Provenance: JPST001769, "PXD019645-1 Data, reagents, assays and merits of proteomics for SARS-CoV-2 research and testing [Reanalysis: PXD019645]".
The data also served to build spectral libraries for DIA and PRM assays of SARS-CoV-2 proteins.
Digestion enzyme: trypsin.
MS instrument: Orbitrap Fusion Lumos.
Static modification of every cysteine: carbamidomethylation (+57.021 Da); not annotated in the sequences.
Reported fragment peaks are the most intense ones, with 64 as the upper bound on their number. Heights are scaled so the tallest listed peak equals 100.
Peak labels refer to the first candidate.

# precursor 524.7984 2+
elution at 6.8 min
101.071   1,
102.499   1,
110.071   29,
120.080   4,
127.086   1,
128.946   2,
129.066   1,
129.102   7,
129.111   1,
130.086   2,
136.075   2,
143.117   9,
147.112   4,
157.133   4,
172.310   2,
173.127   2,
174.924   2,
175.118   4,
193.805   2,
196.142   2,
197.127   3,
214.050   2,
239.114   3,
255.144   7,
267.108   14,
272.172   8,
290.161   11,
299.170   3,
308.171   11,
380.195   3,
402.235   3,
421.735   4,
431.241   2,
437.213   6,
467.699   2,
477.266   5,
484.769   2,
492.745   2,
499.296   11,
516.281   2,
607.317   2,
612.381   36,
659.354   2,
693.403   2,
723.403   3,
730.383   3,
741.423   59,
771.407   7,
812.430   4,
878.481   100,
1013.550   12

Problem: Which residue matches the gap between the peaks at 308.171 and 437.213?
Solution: Delta = 129.042; match: glutamate (E) (residue mass 129.043).

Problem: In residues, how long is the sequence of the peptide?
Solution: Residues: 9.

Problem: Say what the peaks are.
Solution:
immonium H 110.07
a(2) 143.12
y(1) 175.12
HE-CO internal 239.11
y(2)-NH3 255.14
HE internal 267.11
y(2) 272.17
b(3)-H2O 290.16
b(3) 308.17
b(4) 437.21
y(4) 499.30
precursor-NH3^2 516.28
y(5) 612.38
y(6) 741.42
y(7) 878.48

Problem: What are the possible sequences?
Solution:
- GIHELNLPR (0.99)

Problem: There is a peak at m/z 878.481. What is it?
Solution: The ion y(7) gives the peak at m/z 878.481; it corresponds to the last 7 residues (HELNLPR), charge 1+.